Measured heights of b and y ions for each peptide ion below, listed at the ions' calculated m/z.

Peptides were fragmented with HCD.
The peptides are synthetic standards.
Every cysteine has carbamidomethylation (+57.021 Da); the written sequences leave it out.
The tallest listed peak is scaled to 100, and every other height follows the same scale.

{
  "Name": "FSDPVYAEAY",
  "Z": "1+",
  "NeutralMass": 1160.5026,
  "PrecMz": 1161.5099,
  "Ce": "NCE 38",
  "peakList": [[235.108, 100.0, "b2"], [350.135, 58.0, "b3"], [447.187, 25.0, "b4"], [546.256, 24.0, "b5"], [182.081, 23.0, "y1"], [253.118, 12.0, "y2"], [709.319, 4.0, "b6"], [780.356, 3.0, "b7"]]
}

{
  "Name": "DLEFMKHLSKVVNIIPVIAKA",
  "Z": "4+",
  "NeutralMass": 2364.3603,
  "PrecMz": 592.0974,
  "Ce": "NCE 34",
  "peakList": [[598.392, 100.0, "y6"], [827.953, 46.0, "b14(2+)"], [299.700, 34.0, "y6(2+)"], [771.411, 29.0, "b13(2+)"], [402.271, 18.0, "y4"], [229.118, 17.0, "b2"], [289.187, 16.0, "y3"], [218.150, 13.0, "y2"], [714.389, 13.0, "b12(2+)"], [358.161, 11.0, "b3"], [552.304, 8.0, "b14(3+)"], [501.340, 7.0, "y5"], [664.855, 6.0, "b11(2+)"], [505.229, 4.0, "b4"], [615.321, 4.0, "b10(2+)"], [884.495, 4.0, "b15(2+)"], [711.476, 3.0, "y7"], [514.610, 2.0, "b13(3+)"], [636.270, 2.0, "b5"], [713.090, 2.0, "y19(3+)"], [1014.508, 2.0, "b8"], [356.242, 1.0, "y7(2+)"], [451.215, 1.0, "b7(2+)"], [507.758, 1.0, "b8(2+)"], [589.999, 1.0, "b15(3+)"], [1101.540, 1.0, "b9"]]
}

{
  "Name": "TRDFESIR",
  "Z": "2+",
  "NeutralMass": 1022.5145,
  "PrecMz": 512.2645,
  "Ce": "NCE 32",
  "peakList": [[766.373, 100.0, "y6"], [175.119, 91.0, "y1"], [736.326, 68.0, "b6"], [651.346, 57.0, "y5"], [649.294, 50.0, "b5"], [375.235, 45.0, "y3"], [849.410, 42.0, "b7"], [373.183, 27.0, "b3"], [504.278, 20.0, "y4"], [258.156, 17.0, "b2"], [461.741, 9.0, "y7(2+)"], [520.251, 8.0, "b4"], [288.203, 7.0, "y2"]]
}

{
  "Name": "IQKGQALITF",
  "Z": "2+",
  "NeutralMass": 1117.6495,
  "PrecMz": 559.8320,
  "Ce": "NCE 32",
  "peakList": [[267.134, 100.0, "y2"], [739.446, 50.0, "b7"], [166.086, 40.0, "y1"], [852.530, 25.0, "b8"], [626.362, 21.0, "b6"], [242.150, 13.0, "b2"], [877.514, 10.0, "y8"], [555.325, 5.0, "b5"], [313.685, 4.0, "b6(2+)"], [380.218, 3.0, "y3"], [427.266, 3.0, "b4"], [477.293, 3.0, "b9(2+)"], [953.578, 3.0, "b9"], [1005.573, 3.0, "y9"], [426.769, 2.0, "b8(2+)"]]
}

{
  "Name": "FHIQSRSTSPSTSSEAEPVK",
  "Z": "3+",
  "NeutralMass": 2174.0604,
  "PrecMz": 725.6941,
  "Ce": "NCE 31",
  "peakList": [[945.974, 100.0, "y18(2+)"], [285.135, 96.0, "b2"], [889.432, 45.0, "y17(2+)"], [343.234, 43.0, "y3"], [398.219, 25.0, "b3"], [947.468, 20.0, "y9"], [147.113, 14.0, "y1"], [825.402, 14.0, "y16(2+)"], [566.280, 13.0, "y11(2+)"], [916.924, 12.0, "b17(2+)"], [522.765, 11.0, "b9(2+)"], [1044.522, 10.0, "b9"], [846.420, 9.0, "y8"], [1131.553, 9.0, "y11"], [543.314, 8.0, "y5"], [816.884, 8.0, "b15(2+)"], [759.388, 6.0, "y7"], [852.403, 6.0, "b16(2+)"], [1034.500, 6.0, "y10"], [614.807, 5.0, "b11(2+)"], [479.249, 4.0, "b8(2+)"], [526.277, 4.0, "b4"], [665.331, 4.0, "b12(2+)"], [246.181, 3.0, "y2"], [472.277, 3.0, "y4"], [672.356, 3.0, "y6"], [708.847, 3.0, "b13(2+)"], [752.363, 3.0, "b14(2+)"], [957.490, 3.0, "b8"], [1014.985, 3.0, "b19(2+)"], [385.209, 2.0, "b6(2+)"], [609.796, 2.0, "y12(2+)"], [781.886, 2.0, "y15(2+)"], [1014.503, 2.0, "y19(2+)"], [1218.585, 2.0, "y12"], [380.198, 1.0, "y7(2+)"], [428.725, 1.0, "b7(2+)"], [571.291, 1.0, "b10(2+)"]]
}

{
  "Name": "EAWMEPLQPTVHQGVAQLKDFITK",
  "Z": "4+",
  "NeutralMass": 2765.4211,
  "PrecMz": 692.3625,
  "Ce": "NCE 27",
  "peakList": [[707.400, 100.0, "y19(3+)"], [891.499, 82.0, "y16(2+)"], [387.166, 17.0, "b3"], [750.414, 15.0, "y20(3+)"], [594.668, 13.0, "y16(3+)"], [1060.597, 12.0, "y19(2+)"], [742.915, 7.0, "y13(2+)"], [955.528, 6.0, "y17(2+)"], [647.249, 5.0, "b5"], [794.095, 5.0, "y21(3+)"], [201.087, 4.0, "b2"], [518.207, 4.0, "b4"], [751.435, 4.0, "y6"], [1012.070, 4.0, "y18(2+)"], [248.160, 3.0, "y2"], [508.313, 3.0, "y4"], [637.355, 3.0, "y17(3+)"], [147.113, 2.0, "y1"], [623.340, 2.0, "y5"], [674.385, 2.0, "y12(2+)"], [675.049, 2.0, "y18(3+)"], [792.449, 2.0, "y14(2+)"], [842.973, 2.0, "y15(2+)"], [856.121, 2.0, "y22(3+)"], [864.519, 2.0, "y7"], [1063.615, 2.0, "y9"], [1125.118, 2.0, "y20(2+)"], [1219.704, 2.0, "y11"], [610.356, 1.0, "y11(2+)"]]
}

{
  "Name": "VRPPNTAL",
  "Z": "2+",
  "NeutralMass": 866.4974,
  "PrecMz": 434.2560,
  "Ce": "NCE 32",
  "peakList": [[665.373, 100.0, "b6"], [564.325, 83.7, "b5"], [132.102, 77.5, "y1"], [256.177, 52.5, "b2"], [736.410, 47.5, "b7"], [612.335, 40.0, "y6"], [203.139, 28.8, "y2"], [333.190, 28.8, "b6(2+)"], [282.666, 18.8, "b5(2+)"], [353.230, 11.2, "b3"], [368.709, 11.2, "b7(2+)"], [515.282, 6.2, "y5"], [768.436, 5.0, "y7"]]
}

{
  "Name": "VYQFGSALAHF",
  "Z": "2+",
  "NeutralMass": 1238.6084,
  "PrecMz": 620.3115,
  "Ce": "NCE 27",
  "peakList": [[849.425, 100.0, "y8"], [702.357, 52.0, "y7"], [166.086, 49.0, "y1"], [263.139, 29.0, "b2"], [977.484, 28.0, "y9"], [391.198, 27.0, "b3"], [303.145, 18.0, "y2"], [374.182, 13.0, "y3"], [487.266, 11.0, "y4"], [558.303, 11.0, "y5"], [489.246, 10.0, "y9(2+)"], [645.336, 10.0, "y6"], [570.777, 8.0, "y10(2+)"], [538.266, 5.0, "b4"], [1140.547, 5.0, "y10"], [323.171, 2.0, "y6(2+)"], [425.216, 1.0, "y8(2+)"]]
}

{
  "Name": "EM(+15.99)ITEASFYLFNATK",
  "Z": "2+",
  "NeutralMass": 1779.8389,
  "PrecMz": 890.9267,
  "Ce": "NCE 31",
  "peakList": [[277.085, 100.0, "b2"], [1090.557, 57.0, "y9"], [1161.594, 55.0, "y10"], [856.456, 48.0, "y7"], [1003.525, 46.0, "y8"], [580.309, 44.0, "y5"], [433.241, 41.0, "y4"], [1391.684, 40.0, "y12"], [693.393, 36.0, "y6"], [1290.636, 30.0, "y11"], [390.169, 26.0, "b3"], [248.160, 19.0, "y2"], [1504.768, 19.0, "y13"], [319.198, 14.0, "y3"], [147.113, 12.0, "y1"], [581.301, 12.0, "y10(2+)"], [491.217, 10.0, "b4"], [620.260, 4.0, "b5"]]
}

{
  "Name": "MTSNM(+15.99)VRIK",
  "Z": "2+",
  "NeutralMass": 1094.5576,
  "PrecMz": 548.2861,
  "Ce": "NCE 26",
  "peakList": [[863.477, 100.0, "y7"], [482.766, 85.0, "y8(2+)"], [432.242, 84.0, "y7(2+)"], [233.095, 50.0, "b2"], [964.524, 37.0, "y8"], [147.113, 26.0, "y1"], [416.298, 25.0, "y3"], [515.366, 25.0, "y4"], [776.445, 23.0, "y6"], [949.459, 17.0, "b8"], [662.402, 13.0, "y5"], [836.375, 13.0, "b7"], [260.197, 12.0, "y2"], [418.691, 8.0, "b7(2+)"], [581.206, 8.0, "b5"], [388.726, 6.0, "y6(2+)"], [475.233, 6.0, "b8(2+)"], [434.170, 3.0, "b4"]]
}

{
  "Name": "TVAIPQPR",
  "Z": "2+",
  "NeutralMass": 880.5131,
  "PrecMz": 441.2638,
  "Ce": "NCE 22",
  "peakList": [[681.404, 100.0, "y6"], [497.283, 84.0, "y4"], [272.160, 44.0, "b3"], [201.123, 41.0, "b2"], [610.367, 11.0, "y5"], [385.245, 10.0, "b4"], [249.145, 4.0, "y4(2+)"], [305.687, 1.0, "y5(2+)"]]
}